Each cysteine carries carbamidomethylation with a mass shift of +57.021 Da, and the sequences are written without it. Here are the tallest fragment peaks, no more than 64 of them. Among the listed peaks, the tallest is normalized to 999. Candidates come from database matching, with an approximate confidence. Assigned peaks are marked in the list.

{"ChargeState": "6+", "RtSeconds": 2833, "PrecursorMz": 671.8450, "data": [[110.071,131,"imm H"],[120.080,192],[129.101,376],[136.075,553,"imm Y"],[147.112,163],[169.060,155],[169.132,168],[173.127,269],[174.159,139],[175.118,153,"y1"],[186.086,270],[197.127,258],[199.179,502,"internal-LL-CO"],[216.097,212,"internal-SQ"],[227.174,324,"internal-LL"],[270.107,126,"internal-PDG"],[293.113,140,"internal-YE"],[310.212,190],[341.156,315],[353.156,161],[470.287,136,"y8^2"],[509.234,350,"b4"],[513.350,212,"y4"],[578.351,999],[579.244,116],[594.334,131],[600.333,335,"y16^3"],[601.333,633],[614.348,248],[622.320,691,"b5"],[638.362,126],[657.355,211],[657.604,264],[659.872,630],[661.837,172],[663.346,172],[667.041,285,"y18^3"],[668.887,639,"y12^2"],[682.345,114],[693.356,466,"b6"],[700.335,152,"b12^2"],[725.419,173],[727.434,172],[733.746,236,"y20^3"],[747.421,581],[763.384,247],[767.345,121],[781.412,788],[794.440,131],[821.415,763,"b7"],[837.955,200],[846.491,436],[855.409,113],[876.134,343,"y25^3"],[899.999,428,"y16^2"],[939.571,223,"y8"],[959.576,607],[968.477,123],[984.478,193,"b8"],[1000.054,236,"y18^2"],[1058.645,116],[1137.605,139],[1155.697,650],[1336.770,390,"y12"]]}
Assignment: HEELLAQYESQAPDGSASISLPN(deam)HIPSVNPSNKPIKR as its M+1 isotope (prob. 0.85)
Modifications: deamidation on N23 | Theoretical neutral mass: 4024.0290 Da | Matched intensity: 43% | Source protein: SWI/SNF global transcription activator complex subunit SWP82 (SWP82, P43554) | Neutral mass: 4025.026 Da (M+1 peak)

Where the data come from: Sampled organism(s): Saccharomyces cerevisiae. Recorded for this sample: material: purified SWI/SNF complex bound to nucleosomes; treatment: BS3 crosslinking; dose: 115 uM BS3; time: 2 h crosslinking. The peptides result from digestion with trypsin. Instrument = LTQ Orbitrap Elite; fragmentation = HCD.